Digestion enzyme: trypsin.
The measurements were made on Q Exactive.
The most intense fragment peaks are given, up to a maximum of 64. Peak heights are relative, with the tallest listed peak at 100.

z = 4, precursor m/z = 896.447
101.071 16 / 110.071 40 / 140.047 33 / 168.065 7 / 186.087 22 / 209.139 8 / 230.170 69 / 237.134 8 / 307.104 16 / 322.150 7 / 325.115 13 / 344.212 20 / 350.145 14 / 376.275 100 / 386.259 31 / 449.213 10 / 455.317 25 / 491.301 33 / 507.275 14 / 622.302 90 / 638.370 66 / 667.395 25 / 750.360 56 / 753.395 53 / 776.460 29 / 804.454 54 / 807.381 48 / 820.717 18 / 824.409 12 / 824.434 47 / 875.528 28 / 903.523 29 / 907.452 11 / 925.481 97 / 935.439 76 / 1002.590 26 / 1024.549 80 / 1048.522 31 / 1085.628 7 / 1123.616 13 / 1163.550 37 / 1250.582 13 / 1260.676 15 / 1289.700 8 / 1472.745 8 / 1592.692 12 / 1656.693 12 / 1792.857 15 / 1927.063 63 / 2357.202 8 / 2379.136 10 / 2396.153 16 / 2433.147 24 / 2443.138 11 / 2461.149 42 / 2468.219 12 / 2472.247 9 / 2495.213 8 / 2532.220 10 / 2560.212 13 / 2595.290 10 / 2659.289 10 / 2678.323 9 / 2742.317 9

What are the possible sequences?
#1 [TMT6plex]-NYDQGQLDSM[Oxidation]GSDPK[TMT6plex]PDHVVTADFDK[TMT6plex] (confidence 0.99)

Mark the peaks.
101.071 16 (imm(Q)) / 110.071 40 (imm(H)) / 140.047 33 (unassigned) / 168.065 7 (unassigned) / 186.087 22 (int(QG)) / 209.139 8 (int(HV-CO)) / 230.170 69 (intact tag) / 237.134 8 (int(HV)) / 307.104 16 (unassigned) / 322.150 7 (unassigned) / 325.115 13 (unassigned) / 344.212 20 (b1) / 350.145 14 (int(PDH)) / 376.275 100 (y1) / 386.259 31 (unassigned) / 449.213 10 (int(PDHV)) / 455.317 25 (int(PK[TMT6plex])) / 491.301 33 (y2) / 507.275 14 (b2) / 622.302 90 (b3) / 638.370 66 (y3) / 667.395 25 (int(DPK[TMT6plex]P)) / 750.360 56 (b4) / 753.395 53 (y4) / 776.460 29 (unassigned) / 804.454 54 (int(PK[TMT6plex]PDH)) / 807.381 48 (b5) / 820.717 18 (b18 3+) / 824.409 12 (unassigned) / 824.434 47 (y5) / 875.528 28 (unassigned) / 903.523 29 (int(PK[TMT6plex]PDHV)) / 907.452 11 (unassigned) / 925.481 97 (y6) / 935.439 76 (b6) / 1002.590 26 (unassigned) / 1024.549 80 (y7) / 1048.522 31 (b7) / 1085.628 7 (unassigned) / 1123.616 13 (y8) / 1163.550 37 (b8) / 1250.582 13 (b9) / 1260.676 15 (y9) / 1289.700 8 (unassigned) / 1472.745 8 (y11) / 1592.692 12 (b13-CH4SO) / 1656.693 12 (b13) / 1792.857 15 (unassigned) / 1927.063 63 (y13) / 2357.202 8 (unassigned) / 2379.136 10 (unassigned) / 2396.153 16 (b18-CH4SO) / 2433.147 24 (unassigned) / 2443.138 11 (unassigned) / 2461.149 42 (unassigned) / 2468.219 12 (unassigned) / 2472.247 9 (unassigned) / 2495.213 8 (b19-CH4SO) / 2532.220 10 (unassigned) / 2560.212 13 (unassigned) / 2595.290 10 (unassigned) / 2659.289 10 (unassigned) / 2678.323 9 (unassigned) / 2742.317 9 (b21-NH3)

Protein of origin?
VWFA domain-containing protein (NEMVEDRAFT_v1g86595, A7RM80), residues 147 to 172.

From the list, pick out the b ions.
b1, b2, b3, b4, b5, b6, b7, b8, b9, b13 and b18.

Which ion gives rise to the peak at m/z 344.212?
m/z 344.212 = b1; the first residue (N), charge 1+.

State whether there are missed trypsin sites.
There are none.